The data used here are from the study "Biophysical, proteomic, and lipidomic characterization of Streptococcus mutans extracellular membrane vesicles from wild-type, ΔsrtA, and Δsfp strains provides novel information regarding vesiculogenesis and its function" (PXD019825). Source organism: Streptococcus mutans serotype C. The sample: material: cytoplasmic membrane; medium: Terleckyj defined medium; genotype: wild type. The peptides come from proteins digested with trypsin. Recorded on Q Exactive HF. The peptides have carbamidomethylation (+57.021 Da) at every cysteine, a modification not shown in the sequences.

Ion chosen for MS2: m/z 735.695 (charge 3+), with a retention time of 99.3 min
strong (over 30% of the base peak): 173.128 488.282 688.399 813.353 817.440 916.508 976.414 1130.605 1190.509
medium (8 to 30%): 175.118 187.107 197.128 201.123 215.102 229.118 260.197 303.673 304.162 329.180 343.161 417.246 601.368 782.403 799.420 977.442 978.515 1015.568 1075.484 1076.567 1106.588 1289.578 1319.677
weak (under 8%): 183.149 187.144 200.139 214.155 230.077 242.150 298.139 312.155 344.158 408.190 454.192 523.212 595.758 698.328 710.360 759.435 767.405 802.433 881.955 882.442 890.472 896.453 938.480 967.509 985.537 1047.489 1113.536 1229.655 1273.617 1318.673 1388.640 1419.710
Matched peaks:
* 1190.509 = b10
* 813.353 = b7
* 817.440 = y7
* 916.508 = y8
* 976.414 = b8
* 688.399 = y6
* 1130.605 = y10
* 488.282 = y4
* 1289.578 = b11
* 175.118 = y1
* 417.246 = y3
* 601.368 = y5
* 1075.484 = b9
* 1015.568 = y9
* 304.162 = y2
* 215.102 = VD internal
* 229.118 = VE internal
* 187.107 = VD-CO internal
* 1047.489 = a9
* 595.758 = b10^2
* 1388.640 = b12
* 698.328 = b6
Top candidate: RYYGGTDYVDVVESLAIER
Confidence: 0.90
PTMs: none; Elemental formula: C98H149N25O33; Theoretical neutral mass: 2204.0750 Da; Matched intensity: 64%; Bonds covered: 13 of 18; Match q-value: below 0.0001; Protein match: Serine hydroxymethyltransferase (glyA, Q8DU67); Protein's organism: Streptococcus mutans; Residues the ladder does not order: R1-T6
Probably co-isolated: SIQLNDLTNQVSMIRDDLK [z=3] - b2 201.123, y2 260.197, b3 329.180, y6 759.435, y7 890.472, y11 1318.673